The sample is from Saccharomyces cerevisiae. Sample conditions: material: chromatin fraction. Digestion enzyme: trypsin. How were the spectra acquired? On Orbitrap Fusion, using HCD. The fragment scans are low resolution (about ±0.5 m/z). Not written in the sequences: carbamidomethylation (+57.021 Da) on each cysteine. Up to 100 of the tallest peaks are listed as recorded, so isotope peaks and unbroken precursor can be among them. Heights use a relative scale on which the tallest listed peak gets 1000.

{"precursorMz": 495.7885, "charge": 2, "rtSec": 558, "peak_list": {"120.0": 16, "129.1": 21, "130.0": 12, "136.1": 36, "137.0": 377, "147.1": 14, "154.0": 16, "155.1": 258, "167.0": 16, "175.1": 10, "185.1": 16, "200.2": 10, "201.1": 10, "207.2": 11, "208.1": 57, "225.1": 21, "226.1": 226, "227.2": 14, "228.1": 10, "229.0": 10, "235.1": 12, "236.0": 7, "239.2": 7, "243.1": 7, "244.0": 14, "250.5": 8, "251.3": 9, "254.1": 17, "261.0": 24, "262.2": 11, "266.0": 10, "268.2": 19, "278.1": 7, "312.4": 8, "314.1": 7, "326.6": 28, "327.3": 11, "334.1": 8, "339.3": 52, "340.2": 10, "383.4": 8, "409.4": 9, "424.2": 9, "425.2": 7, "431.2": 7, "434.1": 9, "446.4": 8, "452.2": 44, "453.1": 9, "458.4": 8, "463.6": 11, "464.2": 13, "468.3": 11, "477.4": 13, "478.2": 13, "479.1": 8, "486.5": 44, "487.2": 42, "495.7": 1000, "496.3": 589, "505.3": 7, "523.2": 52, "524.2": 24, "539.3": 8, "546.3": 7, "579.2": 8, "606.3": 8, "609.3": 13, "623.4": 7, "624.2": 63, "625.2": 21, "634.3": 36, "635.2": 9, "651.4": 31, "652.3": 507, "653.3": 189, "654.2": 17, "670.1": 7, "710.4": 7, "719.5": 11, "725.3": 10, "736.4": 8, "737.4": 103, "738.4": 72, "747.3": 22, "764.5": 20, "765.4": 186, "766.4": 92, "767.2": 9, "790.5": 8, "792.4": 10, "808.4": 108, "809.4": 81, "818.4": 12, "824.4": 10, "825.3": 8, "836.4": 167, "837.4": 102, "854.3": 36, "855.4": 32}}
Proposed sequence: R[+10.0083]VGEAEIAK[+8.0142] - near certain, 99%
Cleavages seen: 5 of 8
From protein: Acetyl-coenzyme A synthetase 2 (ACS2, P52910)
Taxon: Saccharomyces cerevisiae
Measured neutral mass: 989.562 Da
Order not fixed by the main ion series: R1-E4
Peak annotations:
137.0 y1-H2O
155.1 y1
208.1 y2-H2O
226.1 y2
339.3 y3
452.2 b4
453.1 b4 M+1
468.3 y4
486.5 prec-H2O²⁺
523.2 b5
524.2 b5 M+1
624.2 a6
634.3 b6-H2O
635.2 b6-H2O M+1
652.3 b6
653.3 b6 M+1
737.4 a7
747.3 b7-H2O
765.4 b7
766.4 b7 M+1
808.4 a8
818.4 b8-H2O
836.4 b8
837.4 b8 M+1